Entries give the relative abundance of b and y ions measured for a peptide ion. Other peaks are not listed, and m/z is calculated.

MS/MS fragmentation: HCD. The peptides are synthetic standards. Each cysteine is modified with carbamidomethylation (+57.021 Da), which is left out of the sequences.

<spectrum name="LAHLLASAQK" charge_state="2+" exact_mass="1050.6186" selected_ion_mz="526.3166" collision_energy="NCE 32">
<mzs>434.256 322.187 730.446 617.362 469.775 504.278 435.271 147.113 867.505 433.241 548.355 619.393 275.171 346.208 706.425 777.462 185.128 938.542 905.520 389.235</mzs>
<intensities>999 513 480 479 232 199 196 138 112 91 89 69 67 55 52 38 37 23 23 9</intensities>
<assignment>"y8^2" "b3" "y7" "y6" "y9^2" "y5" "b4" "y1" "y8" "y4" "b5" "b6" "y2" "y3" "b7" "b8" "b2" "y9" "b9" "b8^2"</assignment>
</spectrum>

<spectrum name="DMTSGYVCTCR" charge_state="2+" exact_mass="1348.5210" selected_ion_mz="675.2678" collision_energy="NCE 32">
<mzs>1002.413 915.381 695.296 596.228 1103.461 247.075 858.360 436.197 348.122 175.119 335.150</mzs>
<intensities>999 919 858 781 528 503 381 167 145 138 72</intensities>
<assignment>"y8" "y7" "y5" "y4" "y9" "b2" "y6" "y3" "b3" "y1" "y2"</assignment>
</spectrum>

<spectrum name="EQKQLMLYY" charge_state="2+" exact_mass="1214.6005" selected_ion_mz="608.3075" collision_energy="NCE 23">
<mzs>345.145 182.081 871.471 517.771 1034.534 458.229 758.387 436.239 958.507 589.269 258.108</mzs>
<intensities>999 762 396 341 274 160 130 104 86 80 78</intensities>
<assignment>"y2" "y1" "b7" "b8^2" "b8" "y3" "b6" "b7^2" "y7" "y4" "b2"</assignment>
</spectrum>

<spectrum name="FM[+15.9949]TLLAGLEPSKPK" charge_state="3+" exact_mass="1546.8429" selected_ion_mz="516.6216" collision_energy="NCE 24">
<mzs>556.345 627.377 278.676 750.385 685.388 863.470 700.895 295.111 622.327 428.250 244.166 520.311 576.853 855.493 509.243 693.364 463.769 343.198 459.293 147.113 926.531 992.512 798.472 399.740 396.159 372.261</mzs>
<intensities>999 375 369 344 204 118 97 88 81 75 70 56 52 51 47 42 41 39 32 32 31 29 20 19 18 12</intensities>
<assignment>"y5" "y12^2" "y5^2" "b7" "y6" "b8" "y13^2" "b2" "b5" "y8^2" "y2" "y10^2" "y11^2" "y8" "b4" "b6" "y9^2" "y6^2" "y4" "y1" "y9" "b9" "y7" "y7^2" "b3" "y3"</assignment>
</spectrum>